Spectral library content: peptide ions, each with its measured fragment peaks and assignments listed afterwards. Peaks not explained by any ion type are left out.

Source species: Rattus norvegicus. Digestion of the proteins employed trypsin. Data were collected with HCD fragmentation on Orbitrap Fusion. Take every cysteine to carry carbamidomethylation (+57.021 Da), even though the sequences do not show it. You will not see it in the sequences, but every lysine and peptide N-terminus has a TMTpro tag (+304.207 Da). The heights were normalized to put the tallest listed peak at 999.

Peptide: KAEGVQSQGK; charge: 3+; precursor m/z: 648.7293
305.22 868 intact tag
369.26 117 b1 2+
404.78 117 b2 2+
451.32 591 y1
469.30 232 b3 2+
497.81 438 b4 2+
508.34 999 y2
547.35 230 b5 2+
611.38 170 b6 2+
619.37 216 y3-NH3
636.40 223 y3
723.43 639 y4
737.52 133 b1
833.48 105 y5-H2O
834.47 138 y5-NH3
851.49 206 y5
Reliability: high